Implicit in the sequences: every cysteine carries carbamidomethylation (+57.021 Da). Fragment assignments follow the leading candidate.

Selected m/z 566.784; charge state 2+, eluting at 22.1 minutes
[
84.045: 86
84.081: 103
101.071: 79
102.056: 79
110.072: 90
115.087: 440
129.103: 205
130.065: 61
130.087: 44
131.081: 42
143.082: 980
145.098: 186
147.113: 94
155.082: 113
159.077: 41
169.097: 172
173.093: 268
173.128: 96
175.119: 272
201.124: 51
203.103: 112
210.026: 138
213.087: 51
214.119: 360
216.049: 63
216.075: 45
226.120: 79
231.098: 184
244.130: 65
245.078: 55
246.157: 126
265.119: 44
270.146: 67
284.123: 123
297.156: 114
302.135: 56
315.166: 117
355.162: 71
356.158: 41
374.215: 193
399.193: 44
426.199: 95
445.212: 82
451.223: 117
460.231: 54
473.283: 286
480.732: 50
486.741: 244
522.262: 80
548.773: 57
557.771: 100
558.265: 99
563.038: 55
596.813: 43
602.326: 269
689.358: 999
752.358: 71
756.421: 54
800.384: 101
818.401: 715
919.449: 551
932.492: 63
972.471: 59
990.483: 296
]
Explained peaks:
mz,ion
175.12,y1 +R
246.16,y2 +A
374.22,y3 +Q
473.28,y4 +V
602.33,y5 +E
689.36,y6 +S
818.40,y7 +E
919.45,y8 +T
460.23,y8^2
990.48,y9 +A
143.08,b2 +AA
214.12,b3 +A
315.17,b4 +T
800.38,y7-H2O
451.22,y8-H2O^2
972.47,y9-H2O
486.74,y9-H2O^2
522.26,y10-H2O^2
297.16,b4-H2O
426.20,b5-H2O
115.09,a2
558.27,precursor-NH3^2
145.10,int(AT-CO)
155.08,int(AT-H2O)
173.09,int(AT)
203.10,int(TE-CO)
213.09,int(TE-H2O)
226.12,int(AAT-H2O)
231.10,int(TE)
244.13,int(AAT)
284.12,int(ATE-H2O)
302.14,int(ATE)
84.05,imm. E-H2O
101.07,imm. Q
102.06,imm. E
First choice: AAATESEVQAR
P(correct): 0.99
Other possibilities: none found
Intensity explained: 79%
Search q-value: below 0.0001

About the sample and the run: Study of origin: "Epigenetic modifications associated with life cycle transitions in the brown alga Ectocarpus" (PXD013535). Biological source: Ectocarpus siliculosus. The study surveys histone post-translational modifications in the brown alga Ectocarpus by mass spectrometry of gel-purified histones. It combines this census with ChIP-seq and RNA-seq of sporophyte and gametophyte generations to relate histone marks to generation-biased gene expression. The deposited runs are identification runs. Conditions of this sample: strain: Ec32; material: histones from isolated nuclei; extract: acid-extracted histones, SDS-PAGE gel band, protease digest. Proteolytic enzyme: trypsin. Fragmentation: HCD; instrument: Q Exactive HF-X.